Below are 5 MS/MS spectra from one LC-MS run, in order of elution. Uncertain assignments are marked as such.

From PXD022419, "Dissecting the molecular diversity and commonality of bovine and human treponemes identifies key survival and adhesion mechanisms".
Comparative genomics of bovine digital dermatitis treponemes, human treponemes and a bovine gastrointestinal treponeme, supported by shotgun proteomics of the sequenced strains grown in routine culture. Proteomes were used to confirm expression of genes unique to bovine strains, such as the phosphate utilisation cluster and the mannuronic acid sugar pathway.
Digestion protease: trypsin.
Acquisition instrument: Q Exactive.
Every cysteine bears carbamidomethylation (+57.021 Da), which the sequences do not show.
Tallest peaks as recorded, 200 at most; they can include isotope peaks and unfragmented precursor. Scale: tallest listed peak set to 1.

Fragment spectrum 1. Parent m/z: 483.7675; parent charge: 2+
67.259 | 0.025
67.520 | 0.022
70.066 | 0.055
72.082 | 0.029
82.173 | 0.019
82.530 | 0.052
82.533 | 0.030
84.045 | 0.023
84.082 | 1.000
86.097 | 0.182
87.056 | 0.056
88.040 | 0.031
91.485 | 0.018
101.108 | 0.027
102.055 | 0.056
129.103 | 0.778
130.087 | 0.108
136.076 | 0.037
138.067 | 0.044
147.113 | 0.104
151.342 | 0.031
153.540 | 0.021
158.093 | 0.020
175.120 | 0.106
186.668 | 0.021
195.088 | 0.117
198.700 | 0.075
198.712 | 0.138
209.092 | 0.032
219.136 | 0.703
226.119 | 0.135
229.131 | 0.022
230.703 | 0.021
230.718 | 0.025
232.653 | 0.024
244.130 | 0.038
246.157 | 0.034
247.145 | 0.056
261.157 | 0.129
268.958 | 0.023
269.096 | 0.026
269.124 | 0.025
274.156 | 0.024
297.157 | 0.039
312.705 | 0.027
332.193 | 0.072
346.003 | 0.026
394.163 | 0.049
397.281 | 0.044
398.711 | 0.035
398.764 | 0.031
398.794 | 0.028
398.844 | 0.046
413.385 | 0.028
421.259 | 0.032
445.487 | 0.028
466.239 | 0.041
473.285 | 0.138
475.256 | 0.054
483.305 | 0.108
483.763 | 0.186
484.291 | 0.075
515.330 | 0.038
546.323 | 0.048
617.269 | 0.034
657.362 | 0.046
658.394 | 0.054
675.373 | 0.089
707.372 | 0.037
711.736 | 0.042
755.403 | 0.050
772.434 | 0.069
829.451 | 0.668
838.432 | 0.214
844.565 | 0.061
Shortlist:
1. KEYTLANK (tentative)
2. KYETLANK (speculative)
Annotation under the best match: 84.082 is immonium K-NH3; 129.103 is y1-H2O; 838.432 is y7; 86.097 is immonium L/I; 261.157 is y2; 130.087 is y1-NH3; 147.113 is y1; 332.193 is y3; 102.055 is immonium E; 87.056 is immonium N; 475.256 is p-NH3 2+; 546.323 is y5; 244.130 is y2-NH3; 136.076 is immonium Y; 101.108 is a1; 84.045 is immonium E-H2O

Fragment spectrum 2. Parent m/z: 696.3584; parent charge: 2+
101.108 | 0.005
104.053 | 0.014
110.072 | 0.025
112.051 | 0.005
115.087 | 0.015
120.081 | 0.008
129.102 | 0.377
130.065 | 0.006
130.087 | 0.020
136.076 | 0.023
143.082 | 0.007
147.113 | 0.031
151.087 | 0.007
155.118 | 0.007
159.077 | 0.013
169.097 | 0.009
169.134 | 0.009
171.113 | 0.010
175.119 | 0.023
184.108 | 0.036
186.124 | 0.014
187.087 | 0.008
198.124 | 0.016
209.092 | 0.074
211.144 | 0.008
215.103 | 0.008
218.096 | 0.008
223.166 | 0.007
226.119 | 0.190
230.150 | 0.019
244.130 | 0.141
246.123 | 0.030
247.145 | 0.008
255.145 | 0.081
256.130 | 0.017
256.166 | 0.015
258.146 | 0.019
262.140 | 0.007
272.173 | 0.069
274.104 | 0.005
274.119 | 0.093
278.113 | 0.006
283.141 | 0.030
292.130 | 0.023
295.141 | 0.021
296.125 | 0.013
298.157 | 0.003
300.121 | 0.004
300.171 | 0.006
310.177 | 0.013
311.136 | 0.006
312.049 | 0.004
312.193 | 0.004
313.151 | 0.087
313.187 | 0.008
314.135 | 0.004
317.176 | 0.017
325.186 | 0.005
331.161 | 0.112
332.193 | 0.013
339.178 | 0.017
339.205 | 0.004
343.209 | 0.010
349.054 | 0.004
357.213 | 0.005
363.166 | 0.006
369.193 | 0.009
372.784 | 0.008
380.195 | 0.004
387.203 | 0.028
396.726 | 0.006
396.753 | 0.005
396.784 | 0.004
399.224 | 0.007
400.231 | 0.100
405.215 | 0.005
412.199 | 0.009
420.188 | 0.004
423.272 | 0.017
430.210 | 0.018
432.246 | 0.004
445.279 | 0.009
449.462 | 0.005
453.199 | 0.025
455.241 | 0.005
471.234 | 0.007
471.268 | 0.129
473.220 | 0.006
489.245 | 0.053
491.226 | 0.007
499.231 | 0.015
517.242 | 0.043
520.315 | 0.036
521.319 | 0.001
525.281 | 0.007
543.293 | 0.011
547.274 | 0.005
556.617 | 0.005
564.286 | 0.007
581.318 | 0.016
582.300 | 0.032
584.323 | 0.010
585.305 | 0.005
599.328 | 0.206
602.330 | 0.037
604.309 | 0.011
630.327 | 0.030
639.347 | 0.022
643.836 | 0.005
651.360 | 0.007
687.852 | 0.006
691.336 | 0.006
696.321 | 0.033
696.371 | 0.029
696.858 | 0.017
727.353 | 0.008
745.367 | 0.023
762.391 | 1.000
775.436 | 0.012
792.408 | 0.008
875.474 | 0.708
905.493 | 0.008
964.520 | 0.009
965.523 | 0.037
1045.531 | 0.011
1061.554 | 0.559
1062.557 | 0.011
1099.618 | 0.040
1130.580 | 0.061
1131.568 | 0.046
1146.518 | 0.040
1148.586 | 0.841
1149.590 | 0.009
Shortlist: unknown

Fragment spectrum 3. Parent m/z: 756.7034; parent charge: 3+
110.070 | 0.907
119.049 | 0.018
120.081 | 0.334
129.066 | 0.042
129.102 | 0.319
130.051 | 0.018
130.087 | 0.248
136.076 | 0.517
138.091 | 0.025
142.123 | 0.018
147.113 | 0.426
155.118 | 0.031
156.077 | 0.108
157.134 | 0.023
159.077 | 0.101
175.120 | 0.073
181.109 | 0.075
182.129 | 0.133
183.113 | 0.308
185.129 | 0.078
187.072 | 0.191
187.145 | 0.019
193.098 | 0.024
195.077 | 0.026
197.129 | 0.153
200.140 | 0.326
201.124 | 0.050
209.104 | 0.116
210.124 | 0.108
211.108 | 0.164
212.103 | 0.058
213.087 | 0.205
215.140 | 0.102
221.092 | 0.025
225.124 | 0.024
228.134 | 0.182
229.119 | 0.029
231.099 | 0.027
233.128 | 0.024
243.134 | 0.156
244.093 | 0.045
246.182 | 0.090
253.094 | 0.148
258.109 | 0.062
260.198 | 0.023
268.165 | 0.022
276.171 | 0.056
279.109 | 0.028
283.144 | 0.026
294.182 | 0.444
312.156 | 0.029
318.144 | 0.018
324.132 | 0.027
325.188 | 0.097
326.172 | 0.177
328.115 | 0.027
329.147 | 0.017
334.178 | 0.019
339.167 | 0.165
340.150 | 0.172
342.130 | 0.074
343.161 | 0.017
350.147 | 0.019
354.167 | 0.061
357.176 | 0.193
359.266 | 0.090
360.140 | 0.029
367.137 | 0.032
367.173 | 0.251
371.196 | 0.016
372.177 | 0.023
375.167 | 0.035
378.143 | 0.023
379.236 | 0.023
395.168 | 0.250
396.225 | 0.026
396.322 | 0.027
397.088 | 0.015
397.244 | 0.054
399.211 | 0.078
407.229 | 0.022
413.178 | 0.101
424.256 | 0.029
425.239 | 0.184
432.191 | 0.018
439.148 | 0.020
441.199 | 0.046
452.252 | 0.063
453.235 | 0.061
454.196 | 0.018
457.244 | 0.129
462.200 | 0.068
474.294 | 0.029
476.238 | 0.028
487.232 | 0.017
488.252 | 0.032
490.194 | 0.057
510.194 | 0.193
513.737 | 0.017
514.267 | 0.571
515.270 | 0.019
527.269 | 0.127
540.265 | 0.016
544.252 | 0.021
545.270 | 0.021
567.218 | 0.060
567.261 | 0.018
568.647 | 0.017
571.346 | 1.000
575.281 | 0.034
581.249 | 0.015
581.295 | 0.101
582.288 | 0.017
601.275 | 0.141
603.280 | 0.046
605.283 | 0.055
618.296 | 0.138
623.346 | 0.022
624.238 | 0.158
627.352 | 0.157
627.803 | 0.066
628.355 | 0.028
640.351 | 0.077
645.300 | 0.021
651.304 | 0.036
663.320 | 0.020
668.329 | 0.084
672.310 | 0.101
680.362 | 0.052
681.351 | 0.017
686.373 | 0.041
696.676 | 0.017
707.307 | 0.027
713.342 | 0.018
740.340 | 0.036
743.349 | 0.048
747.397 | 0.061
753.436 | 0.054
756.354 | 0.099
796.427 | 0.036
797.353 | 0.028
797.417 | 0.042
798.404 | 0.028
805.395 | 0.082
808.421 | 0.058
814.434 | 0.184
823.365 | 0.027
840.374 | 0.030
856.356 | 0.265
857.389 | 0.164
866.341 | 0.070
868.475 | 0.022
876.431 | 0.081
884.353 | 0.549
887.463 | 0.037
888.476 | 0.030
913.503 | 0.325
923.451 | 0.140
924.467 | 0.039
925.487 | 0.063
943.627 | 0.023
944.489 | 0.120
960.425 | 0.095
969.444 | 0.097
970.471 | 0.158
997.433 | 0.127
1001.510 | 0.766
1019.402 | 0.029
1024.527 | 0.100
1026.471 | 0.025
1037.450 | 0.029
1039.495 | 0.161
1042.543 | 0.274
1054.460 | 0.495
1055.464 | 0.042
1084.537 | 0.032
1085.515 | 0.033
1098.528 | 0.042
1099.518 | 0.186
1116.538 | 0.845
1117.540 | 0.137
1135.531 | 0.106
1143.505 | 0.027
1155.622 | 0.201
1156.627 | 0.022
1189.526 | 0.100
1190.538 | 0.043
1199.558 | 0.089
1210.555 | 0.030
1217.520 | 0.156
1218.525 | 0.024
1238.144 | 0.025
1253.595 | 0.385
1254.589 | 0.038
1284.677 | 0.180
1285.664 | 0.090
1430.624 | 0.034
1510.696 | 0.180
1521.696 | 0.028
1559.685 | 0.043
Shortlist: unassigned
Some peaks fit a peptide that may have been co-isolated: DAAHDGGPYIGYFK, charge 2, m/z 755.85; its peaks: 147.113 is y1; 187.072 is b2; 258.109 is b3; 294.182 is y2; 395.168 is b4; 457.244 is y3; 510.194 is b5; 514.267 is y4; 567.218 is b6; 624.238 is b7; 627.352 is y5; 884.353 is b9; 887.463 is y7; 944.489 is y8; 997.433 is b10; 1001.510 is y9; 1054.460 is b11; 1116.538 is y10; 1217.520 is b12; 1253.595 is y11

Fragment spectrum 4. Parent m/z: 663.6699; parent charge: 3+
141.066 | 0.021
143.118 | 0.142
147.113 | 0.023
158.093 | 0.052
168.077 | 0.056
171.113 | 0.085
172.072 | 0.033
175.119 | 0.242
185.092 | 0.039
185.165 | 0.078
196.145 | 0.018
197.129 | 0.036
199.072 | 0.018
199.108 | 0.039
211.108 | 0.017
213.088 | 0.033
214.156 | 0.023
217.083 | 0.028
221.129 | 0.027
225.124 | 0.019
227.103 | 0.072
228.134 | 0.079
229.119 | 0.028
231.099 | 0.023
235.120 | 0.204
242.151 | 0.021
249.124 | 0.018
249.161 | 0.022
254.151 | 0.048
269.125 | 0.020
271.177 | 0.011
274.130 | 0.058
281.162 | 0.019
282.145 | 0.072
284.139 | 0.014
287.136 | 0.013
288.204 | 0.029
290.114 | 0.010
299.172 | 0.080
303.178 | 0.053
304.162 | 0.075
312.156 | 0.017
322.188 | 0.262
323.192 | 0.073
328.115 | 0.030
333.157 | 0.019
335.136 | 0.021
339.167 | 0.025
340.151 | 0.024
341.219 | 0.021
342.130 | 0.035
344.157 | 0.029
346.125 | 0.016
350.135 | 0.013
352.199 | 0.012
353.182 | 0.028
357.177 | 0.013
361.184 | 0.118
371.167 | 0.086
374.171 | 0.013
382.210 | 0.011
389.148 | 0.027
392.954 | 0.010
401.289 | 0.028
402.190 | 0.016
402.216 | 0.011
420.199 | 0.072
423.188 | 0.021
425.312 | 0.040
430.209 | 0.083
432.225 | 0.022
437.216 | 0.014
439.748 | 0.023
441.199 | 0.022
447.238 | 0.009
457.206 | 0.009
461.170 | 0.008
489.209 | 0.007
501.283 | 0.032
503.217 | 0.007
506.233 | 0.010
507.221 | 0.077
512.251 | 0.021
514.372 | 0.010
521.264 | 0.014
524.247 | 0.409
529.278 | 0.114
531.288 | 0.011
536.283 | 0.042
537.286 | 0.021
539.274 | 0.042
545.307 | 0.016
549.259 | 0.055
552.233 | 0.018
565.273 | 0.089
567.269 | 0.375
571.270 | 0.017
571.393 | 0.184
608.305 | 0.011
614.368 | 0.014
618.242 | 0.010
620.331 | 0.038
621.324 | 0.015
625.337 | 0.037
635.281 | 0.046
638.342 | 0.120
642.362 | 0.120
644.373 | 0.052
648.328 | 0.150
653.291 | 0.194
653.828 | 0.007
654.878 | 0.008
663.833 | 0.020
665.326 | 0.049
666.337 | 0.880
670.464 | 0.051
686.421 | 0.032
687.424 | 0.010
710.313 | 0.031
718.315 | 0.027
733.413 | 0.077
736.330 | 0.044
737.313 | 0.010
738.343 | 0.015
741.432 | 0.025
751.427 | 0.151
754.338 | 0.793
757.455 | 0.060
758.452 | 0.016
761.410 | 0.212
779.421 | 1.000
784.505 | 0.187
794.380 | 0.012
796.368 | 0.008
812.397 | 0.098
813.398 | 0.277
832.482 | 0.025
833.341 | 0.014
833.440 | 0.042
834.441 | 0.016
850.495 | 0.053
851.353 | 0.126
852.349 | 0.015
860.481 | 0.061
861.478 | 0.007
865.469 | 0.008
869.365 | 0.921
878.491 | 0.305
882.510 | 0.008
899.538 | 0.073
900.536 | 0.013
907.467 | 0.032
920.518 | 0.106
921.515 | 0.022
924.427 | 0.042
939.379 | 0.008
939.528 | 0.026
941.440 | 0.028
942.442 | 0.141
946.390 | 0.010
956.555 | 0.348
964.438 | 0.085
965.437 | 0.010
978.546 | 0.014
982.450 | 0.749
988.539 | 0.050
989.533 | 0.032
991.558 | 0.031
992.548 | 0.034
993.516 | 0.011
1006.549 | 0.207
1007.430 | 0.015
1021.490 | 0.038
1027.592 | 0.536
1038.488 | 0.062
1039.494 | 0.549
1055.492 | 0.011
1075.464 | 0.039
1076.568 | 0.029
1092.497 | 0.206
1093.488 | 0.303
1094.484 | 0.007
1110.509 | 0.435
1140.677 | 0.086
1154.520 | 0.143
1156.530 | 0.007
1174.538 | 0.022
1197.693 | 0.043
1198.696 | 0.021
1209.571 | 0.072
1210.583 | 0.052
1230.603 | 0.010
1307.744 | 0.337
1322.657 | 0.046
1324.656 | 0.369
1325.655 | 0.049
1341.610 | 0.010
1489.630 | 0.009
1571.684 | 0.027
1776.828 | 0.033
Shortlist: no reliable match
Some peaks fit a peptide that may have been co-isolated: HPGQFVLVQLDTEYGER, charge 3, m/z 663.33; its peaks: 175.119 is y1; 235.120 is b2; 304.162 is y2; 361.184 is y3; 420.199 is b4; 524.247 is y4; 567.269 is b5; 653.291 is y5; 666.337 is b6; 754.338 is y6; 779.421 is b7; 869.365 is y7; 878.491 is b8; 982.450 is y8; 1006.549 is b9; 1110.509 is y9; 1209.571 is y10; 1322.657 is y11

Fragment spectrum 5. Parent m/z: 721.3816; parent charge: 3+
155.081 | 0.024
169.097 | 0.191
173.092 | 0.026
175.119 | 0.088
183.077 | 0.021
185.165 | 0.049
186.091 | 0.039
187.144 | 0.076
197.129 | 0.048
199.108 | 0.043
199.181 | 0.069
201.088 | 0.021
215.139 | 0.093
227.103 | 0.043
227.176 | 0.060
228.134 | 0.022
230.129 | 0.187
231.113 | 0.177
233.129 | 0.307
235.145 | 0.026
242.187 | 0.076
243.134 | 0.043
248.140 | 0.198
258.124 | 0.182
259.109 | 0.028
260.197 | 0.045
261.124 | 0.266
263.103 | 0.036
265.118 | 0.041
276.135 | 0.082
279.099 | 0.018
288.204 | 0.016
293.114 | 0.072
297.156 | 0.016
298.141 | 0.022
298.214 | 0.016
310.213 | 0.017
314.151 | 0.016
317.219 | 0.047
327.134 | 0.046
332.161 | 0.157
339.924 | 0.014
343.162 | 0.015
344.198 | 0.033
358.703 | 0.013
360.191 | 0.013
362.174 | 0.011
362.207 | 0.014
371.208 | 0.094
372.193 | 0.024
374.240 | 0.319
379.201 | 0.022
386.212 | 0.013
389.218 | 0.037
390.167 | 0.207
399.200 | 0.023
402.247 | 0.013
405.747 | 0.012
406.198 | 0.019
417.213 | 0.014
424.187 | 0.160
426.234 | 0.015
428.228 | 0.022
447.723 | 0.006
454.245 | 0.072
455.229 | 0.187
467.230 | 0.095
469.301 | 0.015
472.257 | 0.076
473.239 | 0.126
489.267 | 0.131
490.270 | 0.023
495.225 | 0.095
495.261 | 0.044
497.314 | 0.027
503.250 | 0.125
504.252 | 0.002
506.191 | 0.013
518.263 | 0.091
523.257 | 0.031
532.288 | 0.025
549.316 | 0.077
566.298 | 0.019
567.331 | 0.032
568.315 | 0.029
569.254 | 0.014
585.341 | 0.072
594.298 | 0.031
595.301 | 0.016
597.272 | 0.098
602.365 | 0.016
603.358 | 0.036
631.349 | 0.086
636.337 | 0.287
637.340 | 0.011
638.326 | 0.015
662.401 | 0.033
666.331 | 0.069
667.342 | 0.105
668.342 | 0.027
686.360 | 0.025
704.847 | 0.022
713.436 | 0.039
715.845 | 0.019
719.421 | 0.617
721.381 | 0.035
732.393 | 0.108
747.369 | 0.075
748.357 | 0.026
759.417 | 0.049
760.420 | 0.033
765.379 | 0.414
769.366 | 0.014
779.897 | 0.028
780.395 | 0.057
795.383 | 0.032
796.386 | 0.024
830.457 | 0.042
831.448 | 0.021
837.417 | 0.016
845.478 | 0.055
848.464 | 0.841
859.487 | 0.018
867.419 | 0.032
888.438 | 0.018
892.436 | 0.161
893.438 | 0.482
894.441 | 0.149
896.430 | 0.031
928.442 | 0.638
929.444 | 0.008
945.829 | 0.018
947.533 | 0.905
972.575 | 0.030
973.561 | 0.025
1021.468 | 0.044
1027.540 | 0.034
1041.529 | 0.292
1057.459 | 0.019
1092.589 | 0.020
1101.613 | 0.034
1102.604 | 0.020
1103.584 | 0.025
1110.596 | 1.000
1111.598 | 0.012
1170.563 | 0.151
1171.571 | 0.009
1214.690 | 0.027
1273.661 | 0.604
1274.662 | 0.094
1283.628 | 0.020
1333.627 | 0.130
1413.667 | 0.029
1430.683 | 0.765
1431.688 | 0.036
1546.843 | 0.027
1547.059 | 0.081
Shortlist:
1. QFITLKPYELYEFDGGIK selected as M+1 (good)
PTMs: none | Explained intensity: 35%
Annotation: 1430.683 is y12; 928.442 is y8; 765.379 is y7; 374.240 is y4; 1041.529 is y9; 636.337 is y6; 390.167 is internal-PYE; 248.140 is a2; 258.124 is b2-H2O; 1170.563 is y10; 489.267 is y5; 1333.627 is y11; 473.239 is b4-NH3; 503.250 is internal-PYEL; 371.208 is b3-H2O; 518.263 is internal-KPYE; 276.135 is b2; 472.257 is b4-H2O; 242.187 is y2-H2O; 747.369 is y7-H2O; 585.341 is b5-H2O; 780.395 is y13 2+ isotope; 317.219 is y3; 260.197 is y2; 713.436 is b6-H2O; 389.218 is b3; 1431.688 is y12 isotope; 603.358 is b5; 344.198 is internal-FIT-H2O; 1413.667 is y12-NH3; 259.109 is b2-NH3; 779.897 is y13 2+; 748.357 is y7-NH3; 973.561 is b8-H2O; 1103.584 is b9-NH3; 372.193 is b3-NH3; 490.270 is y5 isotope; 228.134 is internal-GGI; 715.845 is y12 2+; 406.198 is internal-YEL; 343.162 is internal-DGGI; 362.207 is internal-FIT; 405.747 is b7-H2O 2+; 637.340 is y6 isotope; 1171.571 is y10 isotope; 929.444 is y8 isotope; 504.252 is internal-PYEL isotope